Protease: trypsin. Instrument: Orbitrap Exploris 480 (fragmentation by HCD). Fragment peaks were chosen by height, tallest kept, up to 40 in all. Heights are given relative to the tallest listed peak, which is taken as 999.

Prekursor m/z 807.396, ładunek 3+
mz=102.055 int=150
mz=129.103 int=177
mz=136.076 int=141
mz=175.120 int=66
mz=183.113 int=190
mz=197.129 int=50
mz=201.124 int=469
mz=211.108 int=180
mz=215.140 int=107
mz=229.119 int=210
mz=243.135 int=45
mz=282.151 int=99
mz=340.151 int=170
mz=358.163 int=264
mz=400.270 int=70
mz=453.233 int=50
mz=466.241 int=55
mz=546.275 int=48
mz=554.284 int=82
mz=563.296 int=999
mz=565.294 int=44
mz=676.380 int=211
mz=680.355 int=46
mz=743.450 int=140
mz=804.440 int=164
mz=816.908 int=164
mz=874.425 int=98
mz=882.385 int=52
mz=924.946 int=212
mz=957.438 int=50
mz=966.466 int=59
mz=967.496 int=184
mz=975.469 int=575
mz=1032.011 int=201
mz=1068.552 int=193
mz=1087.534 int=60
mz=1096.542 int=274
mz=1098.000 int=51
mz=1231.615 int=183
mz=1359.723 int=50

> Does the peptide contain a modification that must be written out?
Modifications to report: none.

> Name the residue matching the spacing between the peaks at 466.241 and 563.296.
The difference is 97.055, which corresponds to proline (P), residue mass 97.053.

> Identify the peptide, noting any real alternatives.
EVEITTDSGEKYTYQIPYGAR (confident)

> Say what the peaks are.
y_5 563.30
y_17++ 975.47
a_2 201.12
y_19++ 1096.54
b_3 358.16
y_16++ 924.95
y_6 676.38
b_2 229.12
y_18++ 1032.01
y_9 1068.55
y_8 967.50
y_10 1231.62
b_2-H2O 211.11
b_3-H2O 340.15
y_14++ 816.91
y_7 804.44
a_1 102.06
Imm-Y 136.08
internal-IT 215.14
y_5++ 282.15
y_15++ 874.43
b_5-H2O 554.28
y_1 175.12
y_19-H2O++ 1087.53
y_17-H2O++ 966.47
y_4 466.24
b_4-H2O 453.23
internal-IT-H2O 197.13
y_11 1359.72
y_5-NH3 546.28
y_11++ 680.36
internal-EI 243.14

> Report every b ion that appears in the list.
b2 and b3.

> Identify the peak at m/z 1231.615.
You are looking at y_10 at m/z 1231.615, which corresponds to the last 10 residues (YTYQIPYGAR), charge 1+.

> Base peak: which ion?
mz=563.296; ion=y_5; description=the last 5 residues (PYGAR), charge 1+

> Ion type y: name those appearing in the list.
y1, y4, y5, y6, y7, y8, y9, y10, y11, y14, y15, y16, y17, y18 and y19.